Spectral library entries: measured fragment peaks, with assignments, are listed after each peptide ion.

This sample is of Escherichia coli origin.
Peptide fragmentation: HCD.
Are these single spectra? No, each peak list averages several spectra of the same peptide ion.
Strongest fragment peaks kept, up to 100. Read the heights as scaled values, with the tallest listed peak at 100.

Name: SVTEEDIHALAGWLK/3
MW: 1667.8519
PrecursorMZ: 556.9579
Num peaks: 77
101.072 1
102.055 1 imm. E
110.072 10 imm. H
114.092 7
120.081 16
129.103 9 y1-H2O
130.066 6
130.087 9 y1-NH3
132.081 1
136.076 3
140.071 2
147.113 14 y1
159.092 16 imm. W
159.113 100 a2
166.061 1
168.066 2
173.129 1 int VT-CO
175.119 5
185.092 2
187.087 2
187.108 19 b2
201.124 4 int VT
203.103 12 int TE-CO
209.104 2 int HA
213.087 2 int TE-H2O
231.098 14 int TE
241.082 1
242.187 1 y2-H2O
244.108 2 int GW
245.077 2 int ED
251.151 2 int IH
260.197 8 y2
270.145 1 b3-H2O
288.155 1 b3
315.146 2 int AGW
356.109 2 int EED-H2O
360.141 2 int TEE
374.120 2 int EED
393.225 1 int HALA
400.235 1
446.276 2 y3
448.261 8 y8++
450.247 1
457.157 1
471.272 1
475.168 8 int TEED
499.267 1
503.298 5 y4
504.803 3 y9++
560.256 2
562.317 2 y10++
566.258 2
574.335 6 y5
588.251 1
608.331 1
617.833 2 y11-H2O++
626.838 4 y11++
636.326 2
682.354 2 y12-H2O++
687.419 7 y6
691.358 3 y12++
697.315 2
725.310 4
732.877 1 y13-H2O++
741.883 8 y13++
758.456 14 y7
796.347 5
895.515 13 y8
909.432 3
980.469 3
993.478 1
1008.601 2 y9
1037.490 4
1123.626 2 y10
1195.576 2
1223.569 2
1252.669 3 y11
Probability correct: 99%

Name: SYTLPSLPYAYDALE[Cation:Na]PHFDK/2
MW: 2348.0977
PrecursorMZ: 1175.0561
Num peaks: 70
110.071 19 imm. H
120.081 10 imm. F
129.102 11 y1-H2O
130.087 6 y1-NH3
136.076 17 imm. Y
147.113 13 y1
157.097 8 int PS-CO
166.061 10
167.082 21 int PS-H2O
169.134 4
175.119 9
183.150 6 int LP-CO
185.092 26 int PS
187.144 14 int TL-CO
207.124 14 int PH-CO
211.145 6 int LP
215.140 8 int TL
223.108 95 a2
233.129 8 int PY-CO
235.120 43 int PH
247.108 6
251.103 100 b2
257.141 5 int HF-CO
261.124 6 int PY
262.140 9 y2
280.166 19
285.135 8 int HF
306.145 10
308.125 20
324.157 6 a3
332.161 6 int PYA
334.140 91 b3-H2O
352.151 79 b3
382.188 7 int PHF
400.163 6 int HFD
409.208 26 y3
419.230 7
447.222 13 b4-H2O
497.216 9 int PHFD
537.210 5
546.268 15 y4
643.320 28 y5
665.300 14
756.393 7
850.372 10
929.404 11
978.465 36 y8
1093.499 6 y9
1214.580 9
1243.575 11
1256.566 7 y10
1321.655 6
1327.611 9
1393.630 23
1441.606 14
1448.697 7
1459.616 14
1476.696 6
1490.672 7 y12
1549.768 8
1569.713 8 y13-H2O
1587.708 47 y13
1678.798 30 a15
1680.825 7
1706.795 15 b15
1738.781 12
1756.794 11
1787.844 8 y15
1866.888 6 y16-H2O
1884.875 31 y16
Probability correct: 99%